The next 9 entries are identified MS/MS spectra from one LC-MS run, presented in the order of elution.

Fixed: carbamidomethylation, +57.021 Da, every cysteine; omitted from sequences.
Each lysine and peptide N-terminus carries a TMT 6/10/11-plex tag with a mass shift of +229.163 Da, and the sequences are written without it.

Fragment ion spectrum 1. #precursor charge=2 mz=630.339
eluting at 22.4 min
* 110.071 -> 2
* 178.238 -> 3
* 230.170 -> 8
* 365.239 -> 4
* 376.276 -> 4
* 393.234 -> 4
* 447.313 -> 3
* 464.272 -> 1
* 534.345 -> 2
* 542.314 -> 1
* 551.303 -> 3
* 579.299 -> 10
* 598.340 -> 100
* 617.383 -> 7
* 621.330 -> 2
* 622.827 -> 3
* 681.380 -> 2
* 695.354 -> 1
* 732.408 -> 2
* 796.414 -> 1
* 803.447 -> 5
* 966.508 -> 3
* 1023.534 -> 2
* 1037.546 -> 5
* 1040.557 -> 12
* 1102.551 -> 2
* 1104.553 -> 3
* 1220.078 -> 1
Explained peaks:
ion	m/z
prec-64^2+	598.340
b3	579.299
whole tag	230.170
y4-64	617.383
y6-64	803.447
b1	393.234
y1	376.276
a1	365.239
a3	551.303
y2	447.313
y3	534.345
y5-64	732.408
prec-18^2+	621.330
y4	681.380
b2	464.272
y5	796.414
Potential peptides:
  YADM[+15.9949]SAK (0.99)
Mods: oxidation on M4

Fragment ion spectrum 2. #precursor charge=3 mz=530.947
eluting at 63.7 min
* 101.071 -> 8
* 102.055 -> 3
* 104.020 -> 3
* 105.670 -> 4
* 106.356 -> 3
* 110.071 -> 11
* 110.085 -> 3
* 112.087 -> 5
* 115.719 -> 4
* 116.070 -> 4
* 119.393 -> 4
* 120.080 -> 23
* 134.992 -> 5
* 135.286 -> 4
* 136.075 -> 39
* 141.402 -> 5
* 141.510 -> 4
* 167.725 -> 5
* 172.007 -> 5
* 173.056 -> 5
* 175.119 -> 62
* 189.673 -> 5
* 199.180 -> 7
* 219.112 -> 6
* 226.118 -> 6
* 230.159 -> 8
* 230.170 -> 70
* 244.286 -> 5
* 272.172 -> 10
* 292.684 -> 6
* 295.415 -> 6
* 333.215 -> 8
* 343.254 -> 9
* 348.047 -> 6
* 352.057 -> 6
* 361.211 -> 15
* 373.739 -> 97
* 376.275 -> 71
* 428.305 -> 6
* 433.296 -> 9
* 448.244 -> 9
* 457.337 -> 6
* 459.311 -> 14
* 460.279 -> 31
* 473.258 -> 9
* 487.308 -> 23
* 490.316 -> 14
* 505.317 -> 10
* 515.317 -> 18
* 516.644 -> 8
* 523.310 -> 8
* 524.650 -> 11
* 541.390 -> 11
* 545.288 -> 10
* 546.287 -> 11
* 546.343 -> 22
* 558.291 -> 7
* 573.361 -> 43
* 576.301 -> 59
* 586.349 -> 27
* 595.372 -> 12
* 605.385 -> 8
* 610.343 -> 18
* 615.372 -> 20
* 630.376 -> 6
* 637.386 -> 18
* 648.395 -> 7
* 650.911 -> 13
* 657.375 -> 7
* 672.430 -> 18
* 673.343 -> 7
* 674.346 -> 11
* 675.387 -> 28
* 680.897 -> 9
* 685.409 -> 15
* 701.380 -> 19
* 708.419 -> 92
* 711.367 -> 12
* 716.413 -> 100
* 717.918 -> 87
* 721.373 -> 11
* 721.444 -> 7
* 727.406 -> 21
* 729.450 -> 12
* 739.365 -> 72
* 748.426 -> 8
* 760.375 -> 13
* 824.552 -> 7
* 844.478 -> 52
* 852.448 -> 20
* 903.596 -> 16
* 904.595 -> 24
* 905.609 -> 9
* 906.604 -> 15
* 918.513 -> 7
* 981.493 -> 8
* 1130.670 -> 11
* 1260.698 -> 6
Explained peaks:
ion	m/z
b4	739.365
y1	376.275
whole tag	230.170
b3	576.301
imm(Y)	136.075
y4-64	675.387
y3-64	546.343
b5	852.448
y3	610.343
b1	361.211
y2-64	459.311
a4	711.367
y4-18	721.373
b2	448.244
a1	333.215
imm(Q)	101.071
y2	523.310
b6	981.493
b3-18	558.291
imm(E)	102.055
Potential peptides:
  MSQYLESM[+15.9949]K (0.99)
Mods: oxidation on M8

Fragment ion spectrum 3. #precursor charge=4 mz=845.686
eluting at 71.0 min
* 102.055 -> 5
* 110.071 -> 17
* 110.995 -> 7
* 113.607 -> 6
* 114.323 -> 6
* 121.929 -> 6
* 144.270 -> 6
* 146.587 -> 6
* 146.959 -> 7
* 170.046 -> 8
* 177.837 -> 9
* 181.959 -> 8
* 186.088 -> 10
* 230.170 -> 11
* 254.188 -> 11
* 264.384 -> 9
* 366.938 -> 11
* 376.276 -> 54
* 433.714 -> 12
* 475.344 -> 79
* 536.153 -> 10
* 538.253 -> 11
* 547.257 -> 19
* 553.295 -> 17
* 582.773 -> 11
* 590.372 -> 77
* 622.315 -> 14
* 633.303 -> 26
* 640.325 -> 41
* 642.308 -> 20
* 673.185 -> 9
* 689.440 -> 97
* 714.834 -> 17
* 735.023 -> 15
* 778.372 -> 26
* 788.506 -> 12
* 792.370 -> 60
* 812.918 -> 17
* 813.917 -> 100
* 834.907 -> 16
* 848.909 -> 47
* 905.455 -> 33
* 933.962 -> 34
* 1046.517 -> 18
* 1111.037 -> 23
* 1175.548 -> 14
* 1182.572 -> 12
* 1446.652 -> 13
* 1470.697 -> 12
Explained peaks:
ion	m/z
y4	689.440
y2	475.344
y3	590.372
b13^2+	792.370
y1	376.276
b14^2+	848.909
b4	640.325
b16^2+	933.962
b15^2+	905.455
b11-18^2+	633.303
b19^2+	1111.037
b11^2+	642.308
b9-18^2+	547.257
b18^2+	1046.517
b12-18^2+	714.834
b3	553.295
imm(H)	110.071
b4-18	622.315
b10	1182.572
b6^2+	433.714
y5	788.506
b10-18^2+	582.773
whole tag	230.170
int GQ	186.088
imm(E)	102.055
Potential peptides:
  EGHSPEGSTATYHLLGPQEEGQGVVDVK (0.99)
Mods: only the fixed ones

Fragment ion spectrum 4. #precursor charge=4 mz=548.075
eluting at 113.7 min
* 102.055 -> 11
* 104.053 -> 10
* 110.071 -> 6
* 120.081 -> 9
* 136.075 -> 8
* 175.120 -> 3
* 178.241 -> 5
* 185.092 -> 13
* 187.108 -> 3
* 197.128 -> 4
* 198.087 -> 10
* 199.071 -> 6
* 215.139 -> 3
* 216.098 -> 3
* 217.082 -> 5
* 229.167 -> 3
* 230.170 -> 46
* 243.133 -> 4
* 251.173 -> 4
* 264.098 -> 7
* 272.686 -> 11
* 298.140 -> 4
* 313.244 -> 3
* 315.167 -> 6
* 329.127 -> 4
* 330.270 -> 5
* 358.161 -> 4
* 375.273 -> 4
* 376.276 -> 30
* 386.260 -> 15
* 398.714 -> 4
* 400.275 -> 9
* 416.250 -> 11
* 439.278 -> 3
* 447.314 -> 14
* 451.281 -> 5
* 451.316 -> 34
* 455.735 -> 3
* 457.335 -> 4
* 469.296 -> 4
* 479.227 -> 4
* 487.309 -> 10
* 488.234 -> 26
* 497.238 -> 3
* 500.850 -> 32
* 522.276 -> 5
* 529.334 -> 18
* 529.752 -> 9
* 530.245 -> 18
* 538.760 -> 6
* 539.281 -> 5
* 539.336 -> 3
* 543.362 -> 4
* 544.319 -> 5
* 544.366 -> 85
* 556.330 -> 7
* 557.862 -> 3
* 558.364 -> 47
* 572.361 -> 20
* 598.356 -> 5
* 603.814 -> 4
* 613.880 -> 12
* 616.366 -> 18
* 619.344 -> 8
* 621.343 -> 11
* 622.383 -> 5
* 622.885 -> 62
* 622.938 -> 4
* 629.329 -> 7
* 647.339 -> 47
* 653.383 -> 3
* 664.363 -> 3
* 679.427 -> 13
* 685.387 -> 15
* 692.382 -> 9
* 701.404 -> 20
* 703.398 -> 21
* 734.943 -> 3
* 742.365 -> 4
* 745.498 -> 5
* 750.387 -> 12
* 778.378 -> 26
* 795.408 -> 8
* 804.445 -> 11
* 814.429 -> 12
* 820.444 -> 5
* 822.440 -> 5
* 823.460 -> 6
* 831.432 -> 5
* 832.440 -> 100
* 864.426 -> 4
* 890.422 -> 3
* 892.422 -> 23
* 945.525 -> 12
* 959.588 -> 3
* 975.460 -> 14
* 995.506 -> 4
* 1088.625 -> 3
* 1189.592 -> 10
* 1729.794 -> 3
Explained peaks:
ion	m/z
b5	832.440
y3	544.366
y7^2+	622.885
y6^2+	558.364
whole tag	230.170
y4^2+	451.316
y5^2+	500.850
y1	376.276
b4	703.398
int EDVK	701.404
int DVK	572.361
b3	616.366
b2	529.334
b4-18	685.387
y2	447.314
y8^2+	679.427
b5-18	814.429
y7-18^2+	613.880
b6	945.525
a5	804.445
b1	416.250
y3^2+	272.686
imm(E)	102.055
b8	1189.592
int SE-18	199.071
b10^2+	823.460
b3-18	598.356
int SE	217.082
int IED	358.161
int EI	243.133
int VK	457.335
int EI-28	215.139
y9-18^2+	734.943
Potential peptides:
  WLSSEIEDVKPAK (0.99)
Mods: only the fixed ones

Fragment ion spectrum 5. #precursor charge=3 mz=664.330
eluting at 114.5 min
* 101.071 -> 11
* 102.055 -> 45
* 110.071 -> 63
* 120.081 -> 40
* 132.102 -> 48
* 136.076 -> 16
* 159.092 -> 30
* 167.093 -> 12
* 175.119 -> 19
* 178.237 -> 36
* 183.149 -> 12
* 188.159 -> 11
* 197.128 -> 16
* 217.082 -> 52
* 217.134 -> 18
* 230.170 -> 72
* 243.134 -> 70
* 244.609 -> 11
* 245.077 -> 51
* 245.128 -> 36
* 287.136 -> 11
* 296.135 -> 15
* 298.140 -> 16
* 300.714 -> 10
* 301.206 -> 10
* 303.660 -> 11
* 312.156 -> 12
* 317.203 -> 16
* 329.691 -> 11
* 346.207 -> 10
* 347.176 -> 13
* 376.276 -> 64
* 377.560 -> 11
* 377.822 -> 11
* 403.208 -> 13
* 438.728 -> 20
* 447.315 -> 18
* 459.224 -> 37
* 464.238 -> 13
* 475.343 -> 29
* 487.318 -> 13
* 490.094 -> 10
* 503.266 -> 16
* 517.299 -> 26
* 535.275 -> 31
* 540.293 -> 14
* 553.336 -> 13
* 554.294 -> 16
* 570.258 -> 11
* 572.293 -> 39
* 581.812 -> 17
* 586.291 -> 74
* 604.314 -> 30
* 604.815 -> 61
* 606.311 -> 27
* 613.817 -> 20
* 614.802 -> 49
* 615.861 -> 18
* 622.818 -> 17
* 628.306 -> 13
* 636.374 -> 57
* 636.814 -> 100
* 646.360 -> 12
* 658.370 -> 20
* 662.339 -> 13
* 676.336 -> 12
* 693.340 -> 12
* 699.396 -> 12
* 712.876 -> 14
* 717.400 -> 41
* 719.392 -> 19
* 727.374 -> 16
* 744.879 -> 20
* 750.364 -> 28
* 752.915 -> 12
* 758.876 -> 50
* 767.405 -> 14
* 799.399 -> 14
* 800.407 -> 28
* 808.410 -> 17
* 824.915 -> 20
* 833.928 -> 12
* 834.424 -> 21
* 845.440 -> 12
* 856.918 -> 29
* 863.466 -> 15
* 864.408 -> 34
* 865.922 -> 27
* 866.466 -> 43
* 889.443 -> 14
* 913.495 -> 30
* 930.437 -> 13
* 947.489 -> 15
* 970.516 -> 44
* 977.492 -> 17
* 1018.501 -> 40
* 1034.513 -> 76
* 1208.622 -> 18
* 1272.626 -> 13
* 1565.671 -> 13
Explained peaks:
ion	m/z
b11^2+	636.814
b9	1034.513
b10^2+	586.291
whole tag	230.170
y2-18	243.134
imm(H)	110.071
b13^2+	758.876
y1	132.102
imm(E)	102.055
b9-64	970.516
imm(F)	120.081
int PFVD	459.224
b7	864.408
b3	535.275
b8-64	913.495
b15-18^2+	856.918
b6	750.364
b7-64	800.407
b4	606.311
b15^2+	865.922
b11-64	1208.622
b14^2+	808.410
b8	977.492
b1	317.203
int GHT	296.135
b14-18^2+	799.399
b16^2+	930.437
b11	1272.626
b2	464.238
b11-17^2+	628.306
b12-18^2+	676.336
b5	693.340
int AASG	287.136
Potential peptides:
  SM[+15.9949]AASGNLGHTPFVDEL (0.99)
Mods: oxidation on M2

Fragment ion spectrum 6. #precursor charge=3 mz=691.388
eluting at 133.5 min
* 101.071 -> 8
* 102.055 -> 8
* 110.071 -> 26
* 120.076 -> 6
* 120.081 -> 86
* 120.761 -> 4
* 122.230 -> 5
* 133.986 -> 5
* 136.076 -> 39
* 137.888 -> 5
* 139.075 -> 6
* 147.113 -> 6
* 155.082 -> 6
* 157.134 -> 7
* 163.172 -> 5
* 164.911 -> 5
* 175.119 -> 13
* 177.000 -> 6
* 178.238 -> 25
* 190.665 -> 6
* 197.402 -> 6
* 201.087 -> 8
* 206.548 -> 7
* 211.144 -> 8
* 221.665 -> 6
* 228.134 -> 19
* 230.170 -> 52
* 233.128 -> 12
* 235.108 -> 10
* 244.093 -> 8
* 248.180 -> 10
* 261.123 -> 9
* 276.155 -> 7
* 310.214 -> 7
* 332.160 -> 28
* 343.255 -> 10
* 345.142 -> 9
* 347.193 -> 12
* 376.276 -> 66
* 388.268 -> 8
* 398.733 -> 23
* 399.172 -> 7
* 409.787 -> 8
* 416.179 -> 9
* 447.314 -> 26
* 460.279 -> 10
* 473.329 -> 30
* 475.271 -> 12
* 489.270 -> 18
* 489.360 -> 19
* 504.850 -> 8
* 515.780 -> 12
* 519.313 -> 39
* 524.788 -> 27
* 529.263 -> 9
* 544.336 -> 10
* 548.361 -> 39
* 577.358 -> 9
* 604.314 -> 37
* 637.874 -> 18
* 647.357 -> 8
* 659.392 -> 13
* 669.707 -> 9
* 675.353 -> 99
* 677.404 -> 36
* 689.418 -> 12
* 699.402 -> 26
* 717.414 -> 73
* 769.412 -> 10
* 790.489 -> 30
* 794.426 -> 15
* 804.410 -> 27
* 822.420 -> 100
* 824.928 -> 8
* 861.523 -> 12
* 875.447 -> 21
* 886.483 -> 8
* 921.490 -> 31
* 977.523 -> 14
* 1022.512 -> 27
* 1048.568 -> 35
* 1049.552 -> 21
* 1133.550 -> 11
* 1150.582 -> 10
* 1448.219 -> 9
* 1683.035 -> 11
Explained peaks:
ion	m/z
imm(F)	120.081
b5	717.414
y1	376.276
whole tag	230.170
b3	519.313
y3	548.361
imm(Y)	136.076
y4	677.404
b8	1048.568
y5	790.489
int PYA	332.160
b5-18	699.402
y2	447.314
b7	977.523
y4-18	659.392
y6	861.523
a5	689.418
imm(E)	102.055
y14^2+	886.483
Potential peptides:
  AAFPTPYAYAIETAK (0.99)
Mods: only the fixed ones

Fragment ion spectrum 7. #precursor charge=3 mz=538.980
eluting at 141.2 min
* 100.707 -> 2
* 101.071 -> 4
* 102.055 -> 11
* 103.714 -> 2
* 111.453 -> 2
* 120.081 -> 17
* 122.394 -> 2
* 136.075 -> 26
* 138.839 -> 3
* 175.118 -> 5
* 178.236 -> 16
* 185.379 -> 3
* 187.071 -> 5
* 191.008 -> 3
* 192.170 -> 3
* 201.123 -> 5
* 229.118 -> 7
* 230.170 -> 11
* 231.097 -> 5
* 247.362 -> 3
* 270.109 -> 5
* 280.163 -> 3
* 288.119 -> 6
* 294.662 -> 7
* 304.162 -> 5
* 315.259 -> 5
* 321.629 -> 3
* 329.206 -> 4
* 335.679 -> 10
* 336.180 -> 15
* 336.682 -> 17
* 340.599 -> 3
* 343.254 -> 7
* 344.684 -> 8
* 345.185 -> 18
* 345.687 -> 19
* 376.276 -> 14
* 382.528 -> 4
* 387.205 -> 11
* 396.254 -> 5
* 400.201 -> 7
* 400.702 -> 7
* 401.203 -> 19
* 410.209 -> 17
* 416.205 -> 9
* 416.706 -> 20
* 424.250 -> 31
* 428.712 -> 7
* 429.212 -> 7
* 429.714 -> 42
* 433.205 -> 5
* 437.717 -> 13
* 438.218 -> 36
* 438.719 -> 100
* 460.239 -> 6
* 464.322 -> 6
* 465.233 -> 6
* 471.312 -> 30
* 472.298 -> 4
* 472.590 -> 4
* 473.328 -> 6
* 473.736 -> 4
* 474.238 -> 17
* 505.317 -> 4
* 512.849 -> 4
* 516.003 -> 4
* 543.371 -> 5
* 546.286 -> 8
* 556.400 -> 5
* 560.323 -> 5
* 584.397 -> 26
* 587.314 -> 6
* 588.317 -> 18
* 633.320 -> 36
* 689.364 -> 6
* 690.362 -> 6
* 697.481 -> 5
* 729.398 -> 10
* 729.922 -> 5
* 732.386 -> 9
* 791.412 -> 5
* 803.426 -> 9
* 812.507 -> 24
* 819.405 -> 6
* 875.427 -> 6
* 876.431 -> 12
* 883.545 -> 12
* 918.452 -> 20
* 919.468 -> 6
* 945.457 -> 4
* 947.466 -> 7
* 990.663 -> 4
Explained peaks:
ion	m/z
y5	633.320
b2	471.312
b3	584.397
b5	812.507
y8	918.452
b6	883.545
imm(E)	102.055
whole tag	230.170
y6	732.386
y7	803.426
y4	546.286
b1	343.254
y3	433.205
b4	697.481
a3	556.400
y2	304.162
a1	315.259
y1	175.118
imm(Q)	101.071
Potential peptides:
  LQILDAVSLEER (0.99)
Mods: only the fixed ones

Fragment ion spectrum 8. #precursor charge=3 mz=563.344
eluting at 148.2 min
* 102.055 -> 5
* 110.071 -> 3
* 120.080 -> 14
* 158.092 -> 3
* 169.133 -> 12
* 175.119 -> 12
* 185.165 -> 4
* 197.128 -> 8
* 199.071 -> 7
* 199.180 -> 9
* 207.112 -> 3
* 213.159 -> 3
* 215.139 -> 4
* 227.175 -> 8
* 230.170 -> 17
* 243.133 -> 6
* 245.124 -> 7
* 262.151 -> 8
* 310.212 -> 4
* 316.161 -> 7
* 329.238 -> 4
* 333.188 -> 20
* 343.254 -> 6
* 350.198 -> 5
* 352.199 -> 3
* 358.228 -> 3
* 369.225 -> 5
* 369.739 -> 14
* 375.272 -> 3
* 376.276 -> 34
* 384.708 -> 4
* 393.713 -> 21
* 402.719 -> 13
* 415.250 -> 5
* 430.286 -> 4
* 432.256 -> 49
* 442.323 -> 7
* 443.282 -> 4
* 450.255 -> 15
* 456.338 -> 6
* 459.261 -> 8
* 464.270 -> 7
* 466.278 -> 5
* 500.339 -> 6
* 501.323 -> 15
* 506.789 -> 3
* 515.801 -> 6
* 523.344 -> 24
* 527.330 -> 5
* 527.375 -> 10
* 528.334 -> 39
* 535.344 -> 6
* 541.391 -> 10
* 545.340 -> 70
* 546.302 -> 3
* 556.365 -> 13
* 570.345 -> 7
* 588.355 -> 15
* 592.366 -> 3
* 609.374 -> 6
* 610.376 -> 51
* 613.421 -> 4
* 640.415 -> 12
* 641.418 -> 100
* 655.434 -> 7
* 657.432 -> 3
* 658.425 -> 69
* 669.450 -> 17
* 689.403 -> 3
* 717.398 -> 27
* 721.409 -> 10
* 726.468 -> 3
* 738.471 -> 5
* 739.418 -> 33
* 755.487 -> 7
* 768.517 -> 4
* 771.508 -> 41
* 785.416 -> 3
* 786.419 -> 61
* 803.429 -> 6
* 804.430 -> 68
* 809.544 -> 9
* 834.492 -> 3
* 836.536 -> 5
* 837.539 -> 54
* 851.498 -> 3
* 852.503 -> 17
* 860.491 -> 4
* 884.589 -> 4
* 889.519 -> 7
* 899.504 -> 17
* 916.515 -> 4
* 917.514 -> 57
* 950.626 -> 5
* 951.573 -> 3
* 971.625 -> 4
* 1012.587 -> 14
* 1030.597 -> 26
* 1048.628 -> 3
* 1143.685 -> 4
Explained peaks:
ion	m/z
y5	545.340
y6	658.425
b6	804.430
b6-18	786.419
b7	917.514
y4	432.256
y7	771.508
b5	717.398
b8	1030.597
y3	333.188
whole tag	230.170
b7-18	899.504
b3	501.323
b4	588.355
b8-18	1012.587
y6-18	640.415
y1	175.119
int LL-28	199.180
y2	262.151
int LL	227.175
a7	889.519
y2-17	245.124
b4-18	570.345
y3-17	316.161
imm(E)	102.055
y5-18	527.330
b1	329.238
b9	1143.685
int LV-28	185.165
y8	884.589
b2	430.286
y9	971.625
a5	689.403
int LV	213.159
y1-17	158.092
Potential peptides:
  VTASESLLLLVASR (0.99)
Mods: only the fixed ones
Probably co-isolated: QGLLPVLESFK/3 at m/z 563.68, with y1 376.276, b2 415.250, y2 523.344, b3 528.334, y3 610.376, b4 641.418, b5 738.471, y4 739.418, b6 837.539, y5 852.503, b7 950.626, y6 951.573, y7 1048.628

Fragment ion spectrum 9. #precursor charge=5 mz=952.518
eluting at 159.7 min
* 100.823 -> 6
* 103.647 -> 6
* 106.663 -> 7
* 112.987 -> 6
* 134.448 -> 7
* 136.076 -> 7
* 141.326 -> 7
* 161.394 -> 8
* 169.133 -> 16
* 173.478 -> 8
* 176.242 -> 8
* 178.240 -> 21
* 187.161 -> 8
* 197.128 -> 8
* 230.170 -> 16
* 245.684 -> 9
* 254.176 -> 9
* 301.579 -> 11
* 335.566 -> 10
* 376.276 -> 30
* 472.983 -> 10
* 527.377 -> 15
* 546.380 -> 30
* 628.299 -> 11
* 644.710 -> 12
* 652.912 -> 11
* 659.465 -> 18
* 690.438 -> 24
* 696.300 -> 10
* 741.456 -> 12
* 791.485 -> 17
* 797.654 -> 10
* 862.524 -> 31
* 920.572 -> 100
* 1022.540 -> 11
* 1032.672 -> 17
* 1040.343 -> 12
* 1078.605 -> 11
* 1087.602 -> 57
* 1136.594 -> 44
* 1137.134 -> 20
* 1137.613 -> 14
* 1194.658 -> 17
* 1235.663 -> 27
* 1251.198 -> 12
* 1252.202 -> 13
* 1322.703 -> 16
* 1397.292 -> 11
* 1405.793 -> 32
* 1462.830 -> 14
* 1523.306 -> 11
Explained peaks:
ion	m/z
y17^2+	1087.602
b9	1136.594
y23^2+	1405.793
b6	862.524
y1	376.276
y3	546.380
b10	1235.663
b4	690.438
y18^2+	1137.134
y4	659.465
b5	791.485
y7	1032.672
y19^2+	1194.658
whole tag	230.170
b11	1322.703
int PV-28	169.133
b3	527.377
y20^2+	1251.198
y23-17^2+	1397.292
y17-18^2+	1078.605
int PV	197.128
imm(Y)	136.076
Potential peptides:
  LALYTACGGVSPQQCLPVLLDVGTNNEELLRDPLYIGLK (0.90)
Mods: only the fixed ones

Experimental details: The sample was prepared from Felis catus. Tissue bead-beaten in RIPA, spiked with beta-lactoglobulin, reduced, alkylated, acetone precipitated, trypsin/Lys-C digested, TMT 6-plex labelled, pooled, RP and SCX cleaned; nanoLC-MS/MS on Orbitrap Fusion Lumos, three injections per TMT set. Conditions of this sample: material: kidney medulla. The protease here was trypsin. Instrument: Orbitrap Fusion Lumos.